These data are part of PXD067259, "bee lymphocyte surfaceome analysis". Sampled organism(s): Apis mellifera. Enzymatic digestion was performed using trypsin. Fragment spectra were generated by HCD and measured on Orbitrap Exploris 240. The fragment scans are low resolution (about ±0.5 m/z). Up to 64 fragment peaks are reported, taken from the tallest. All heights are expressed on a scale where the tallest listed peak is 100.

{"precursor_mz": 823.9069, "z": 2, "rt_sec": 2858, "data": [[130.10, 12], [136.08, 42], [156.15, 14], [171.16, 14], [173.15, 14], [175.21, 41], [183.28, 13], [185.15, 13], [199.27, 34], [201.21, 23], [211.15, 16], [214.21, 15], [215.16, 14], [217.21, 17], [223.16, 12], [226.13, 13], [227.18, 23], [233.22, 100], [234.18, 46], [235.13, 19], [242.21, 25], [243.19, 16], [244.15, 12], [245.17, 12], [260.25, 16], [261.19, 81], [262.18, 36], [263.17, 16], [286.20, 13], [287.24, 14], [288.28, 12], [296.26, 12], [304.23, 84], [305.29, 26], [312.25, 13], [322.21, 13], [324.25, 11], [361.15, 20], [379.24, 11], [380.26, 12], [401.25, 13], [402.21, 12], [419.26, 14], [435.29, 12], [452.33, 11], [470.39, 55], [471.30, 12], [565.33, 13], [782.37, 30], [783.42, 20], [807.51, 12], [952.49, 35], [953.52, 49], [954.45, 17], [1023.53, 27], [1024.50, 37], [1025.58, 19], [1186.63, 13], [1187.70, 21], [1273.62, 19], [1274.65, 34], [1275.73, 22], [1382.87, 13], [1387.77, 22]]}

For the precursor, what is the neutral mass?
Evaluating 2 × (m/z − 1.00728) gives 1645.799 Da.

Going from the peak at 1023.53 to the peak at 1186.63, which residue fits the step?
Difference 163.10, in line with tyrosine (Y) (residue mass 163.06).

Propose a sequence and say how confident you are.
FLLSYAGISFEDER (confidence 0.99)

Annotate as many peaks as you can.
y(1) (175.21) | y(2) (304.23) | y(3) (419.26) | y(6) (782.37) | y(8) (952.49) | y(9) (1023.53) | y(10) (1186.63) | y(11) (1273.62) | b(2) (261.19) | y(2)-H2O (286.20) | y(2)-NH3 (287.24) | y(3)-H2O (401.25) | a(2) (233.22) | imm(Y) (136.08) | y(6)+i (783.42)

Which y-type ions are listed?
y1, y2, y3, y6, y8, y9, y10 and y11.